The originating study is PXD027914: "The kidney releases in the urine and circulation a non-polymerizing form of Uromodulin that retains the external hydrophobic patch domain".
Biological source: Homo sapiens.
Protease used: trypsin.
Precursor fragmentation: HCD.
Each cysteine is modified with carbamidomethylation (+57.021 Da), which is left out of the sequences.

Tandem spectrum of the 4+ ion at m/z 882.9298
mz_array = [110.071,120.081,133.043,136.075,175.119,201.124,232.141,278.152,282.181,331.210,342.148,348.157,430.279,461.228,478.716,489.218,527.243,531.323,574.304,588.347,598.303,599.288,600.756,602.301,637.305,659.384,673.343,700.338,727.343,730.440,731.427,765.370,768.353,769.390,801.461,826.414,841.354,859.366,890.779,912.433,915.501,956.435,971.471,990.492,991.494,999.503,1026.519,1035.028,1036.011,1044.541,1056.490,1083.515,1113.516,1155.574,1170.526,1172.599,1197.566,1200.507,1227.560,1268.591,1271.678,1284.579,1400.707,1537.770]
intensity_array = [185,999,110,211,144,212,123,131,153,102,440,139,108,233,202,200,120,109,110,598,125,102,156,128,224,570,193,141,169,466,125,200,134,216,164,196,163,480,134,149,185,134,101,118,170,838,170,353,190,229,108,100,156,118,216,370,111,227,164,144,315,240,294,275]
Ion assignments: 120.08 Imm-F | 999.50 y19 2+ | 588.35 y6 | 659.38 y7 | 859.37 b8 | 342.15 internal PPM(ox) | 1172.60 y12 | 1035.03 y20 2+ | 1271.68 y13 | 1400.71 y14 | 1537.77 y15 | 1044.54 y11 | 1200.51 b11 | 769.39 y15 2+ | 201.12 b2 | 136.08 Imm-Y | 489.22 internal PPM(ox)F | 915.50 y10 | 110.07 Imm-H | 1026.52 y11-H2O | 727.34 internal PSYIHE | 801.46 y9 | 841.35 b8-H2O | 282.18 b3-H2O | 175.12 y1 | 348.16 internal PSY | 890.78 y25 3+ | 956.44 b9 | 602.30 internal PPM(ox)FL | 598.30 internal PSYIH | 232.14 y2 | 990.49 y19-H2O 2+ | 1155.57 y12-NH3 | 531.32 y5 | 430.28 y4 | 331.21 y3
Top candidate: ISVEDADEPPM(ox)FLAPSYIHEVQENAAAGTVVGR [almost certain]
PTMs: oxidation on M11
Molecular formula: C154H238N40O53S
Share of listed intensity explained: 67%
Organism: Homo sapiens
Neutral mass: 3527.690 Da
Likely co-fragmented peptide: FSSCGGGGGSFGAGGGFGSR, 2+, precursor 883.37. Ions: 637.31 y7 | 912.43 y10 | 1056.49 y12 | 1170.53 y14 | 1284.58 y16